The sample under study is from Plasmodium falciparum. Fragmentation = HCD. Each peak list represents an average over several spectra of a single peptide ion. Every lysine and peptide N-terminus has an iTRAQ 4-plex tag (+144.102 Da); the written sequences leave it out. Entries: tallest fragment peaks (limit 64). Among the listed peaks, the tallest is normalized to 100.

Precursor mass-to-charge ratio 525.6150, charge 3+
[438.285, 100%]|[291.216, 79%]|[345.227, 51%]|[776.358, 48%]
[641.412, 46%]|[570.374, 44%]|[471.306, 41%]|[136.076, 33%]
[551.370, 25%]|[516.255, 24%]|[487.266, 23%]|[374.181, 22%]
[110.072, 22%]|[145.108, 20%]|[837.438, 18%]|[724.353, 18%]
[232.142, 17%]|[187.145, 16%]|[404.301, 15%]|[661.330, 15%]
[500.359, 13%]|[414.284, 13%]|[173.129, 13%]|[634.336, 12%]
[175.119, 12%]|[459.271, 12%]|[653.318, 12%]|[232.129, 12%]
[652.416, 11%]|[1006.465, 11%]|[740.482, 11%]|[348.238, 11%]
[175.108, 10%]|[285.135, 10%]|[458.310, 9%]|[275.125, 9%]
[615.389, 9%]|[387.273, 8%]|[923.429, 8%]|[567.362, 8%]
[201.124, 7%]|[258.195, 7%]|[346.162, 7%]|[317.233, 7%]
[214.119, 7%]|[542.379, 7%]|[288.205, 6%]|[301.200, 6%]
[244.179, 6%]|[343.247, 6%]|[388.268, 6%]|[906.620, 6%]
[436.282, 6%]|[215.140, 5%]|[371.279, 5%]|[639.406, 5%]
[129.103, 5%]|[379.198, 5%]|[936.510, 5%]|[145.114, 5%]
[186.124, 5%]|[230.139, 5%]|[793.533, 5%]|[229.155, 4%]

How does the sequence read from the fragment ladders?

Taking the precursor at m/z 525.6150 with its charge of 3+, we get a neutral mass of 1573.823 Da.

The y series is read from the C-terminus and starts from water plus a proton (19.018):
y1 291.216: +272.198 = K(+144.10)
y2 438.285: +147.069 = F
y3 551.370: +113.085 = L/I
y4 652.416: +101.046 = T
Gap between the last y ion and the whole peptide (MH+): 922.41 = a stretch that the mass alone does not identify

b-ion ladder, read starting at the N-terminus, from a single proton (1.007):
b1 232.142: +231.135 = S with the terminal +144.10
b2 345.227: +113.085 = L/I
b3 459.271: +114.044 = N
b5 661.330: +202.059 = a gap that could be A + M, or C + V, or D + S
b6 776.358: +115.028 = D
b7 923.429: +147.071 = F

Together the steps give SLN[202.059]DFTLFK, with each open stretch written as its mass. L = Leu or Ile.

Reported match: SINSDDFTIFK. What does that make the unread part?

SD weighs 202.059, for the gap of 202.059.
Its calculated mass is 1573.823 Da, and the precursor gives 1573.823.

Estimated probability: 99%
Ion assignments: 145.108 -> intact tag, 232.142 -> b1, 291.216 -> y1, 317.233 -> a2, 345.227 -> b2, 438.285 -> y2, 459.271 -> b3, 551.370 -> y3, 652.416 -> y4, 661.330 -> b5, 776.358 -> b6, 923.429 -> b7, 1006.465 -> b8-H2O